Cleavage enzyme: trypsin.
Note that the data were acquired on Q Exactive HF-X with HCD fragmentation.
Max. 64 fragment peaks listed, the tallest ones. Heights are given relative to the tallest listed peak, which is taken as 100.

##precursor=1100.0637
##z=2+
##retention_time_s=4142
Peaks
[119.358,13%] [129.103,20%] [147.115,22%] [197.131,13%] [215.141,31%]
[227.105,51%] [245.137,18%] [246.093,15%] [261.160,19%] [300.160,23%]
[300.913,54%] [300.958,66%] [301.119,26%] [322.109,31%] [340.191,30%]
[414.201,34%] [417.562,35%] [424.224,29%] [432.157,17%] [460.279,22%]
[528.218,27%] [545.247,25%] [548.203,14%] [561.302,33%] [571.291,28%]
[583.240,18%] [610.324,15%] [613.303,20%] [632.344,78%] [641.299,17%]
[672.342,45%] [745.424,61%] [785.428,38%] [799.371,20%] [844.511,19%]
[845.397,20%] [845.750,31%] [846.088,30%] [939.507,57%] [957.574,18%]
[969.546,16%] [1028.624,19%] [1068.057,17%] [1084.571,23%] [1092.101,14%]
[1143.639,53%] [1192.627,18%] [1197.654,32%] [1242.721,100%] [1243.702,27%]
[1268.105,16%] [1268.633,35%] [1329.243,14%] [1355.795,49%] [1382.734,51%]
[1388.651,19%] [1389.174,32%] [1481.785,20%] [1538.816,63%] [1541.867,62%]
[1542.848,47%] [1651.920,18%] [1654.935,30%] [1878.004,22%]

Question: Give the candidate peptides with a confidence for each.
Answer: SSM[Oxidation]PELGVNAIDALLTFYNK
How sure: 99%
Competing matches: none close

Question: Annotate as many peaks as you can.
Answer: y1-H2O 129.103 | y1 147.115 | y2 261.160 | internal ELG 300.160 | b3 322.109 | internal PEL 340.191 | internal NAID 414.201 | y3 424.224 | b5 548.203 | y4 571.291 | internal PELGVN 610.324 | y5 672.342 | y6 785.428 | b8-H2O 799.371 | y17^2+ 939.507 | y8 969.546 | p-CH4SO^2+ 1068.057 | y9 1084.571 | y10 1197.654 | y12 1382.734 | y13 1481.785 | y14 1538.816 | y15 1651.920 | y17 1878.004

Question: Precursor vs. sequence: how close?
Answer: Expected m/z 1100.0537; deviation +9.1 ppm.

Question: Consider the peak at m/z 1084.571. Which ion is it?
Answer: m/z: 1084.571 | Ion: y9 | Description: the last 9 residues (DALLTFYNK), charge 1+

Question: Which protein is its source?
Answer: ArgE/DapE family deacylase (KII88_01210, A0AB35FXL8, Leuconostoc gelidum), residues 224 to 243; the same sequence is also encoded elsewhere (other genes: 1).